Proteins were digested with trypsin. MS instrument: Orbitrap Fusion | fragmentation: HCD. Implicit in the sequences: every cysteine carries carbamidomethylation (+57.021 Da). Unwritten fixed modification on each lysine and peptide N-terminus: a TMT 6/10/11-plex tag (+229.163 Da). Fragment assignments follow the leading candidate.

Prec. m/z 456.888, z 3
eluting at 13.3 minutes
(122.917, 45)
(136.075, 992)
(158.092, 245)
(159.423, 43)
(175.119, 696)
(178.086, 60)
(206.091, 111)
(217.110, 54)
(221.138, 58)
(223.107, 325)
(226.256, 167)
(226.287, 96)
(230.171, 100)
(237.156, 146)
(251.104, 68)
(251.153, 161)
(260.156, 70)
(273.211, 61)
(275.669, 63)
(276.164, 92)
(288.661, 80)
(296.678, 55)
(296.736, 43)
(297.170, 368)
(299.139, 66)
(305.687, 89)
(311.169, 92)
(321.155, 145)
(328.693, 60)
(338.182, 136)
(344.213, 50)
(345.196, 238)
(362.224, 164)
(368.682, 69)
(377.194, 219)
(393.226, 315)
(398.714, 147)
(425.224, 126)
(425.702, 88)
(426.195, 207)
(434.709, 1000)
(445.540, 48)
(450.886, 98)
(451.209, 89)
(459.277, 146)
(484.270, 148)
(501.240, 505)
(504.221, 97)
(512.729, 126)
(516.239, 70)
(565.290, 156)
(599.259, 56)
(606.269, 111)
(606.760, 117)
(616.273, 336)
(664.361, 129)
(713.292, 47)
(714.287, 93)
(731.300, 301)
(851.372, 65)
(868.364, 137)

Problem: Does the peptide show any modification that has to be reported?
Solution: The answer is no.

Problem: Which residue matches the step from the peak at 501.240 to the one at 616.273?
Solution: The separation is 115.033, consistent with aspartate (D) at residue mass 115.027.

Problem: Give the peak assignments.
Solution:
- 175.119: y1
- 338.182: y2
- 501.240: y3
- 616.273: y4
- 731.300: y5
- 868.364: y6
- 512.729: y7++
- 345.196: b1
- 251.153: b2++
- 377.194: b4++
- 434.709: b5++
- 516.239: b6++
- 158.092: y1-NH3
- 321.155: y2-NH3
- 713.292: y5-H2O
- 504.221: y7-NH3++
- 484.270: b2-NH3
- 311.169: b3-NH3++
- 368.682: b4-NH3++
- 851.372: b5-NH3
- 425.702: b5-H2O++
- 426.195: b5-NH3++
- 450.886: precursor-H2O+++
- 451.209: precursor-NH3+++
- 136.075: imm. Y
- 230.171: cleaved tag

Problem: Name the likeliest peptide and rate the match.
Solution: DRHDDYYR
Match confidence: 99%

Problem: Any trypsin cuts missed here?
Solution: Uncut after R2; total 1.

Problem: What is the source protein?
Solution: Cleavage and polyadenylation specificity factor subunit 6 (CPSF6, Q16630), residues 515 to 522.

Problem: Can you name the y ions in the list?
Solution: y1, y2, y3, y4, y5, y6 and y7.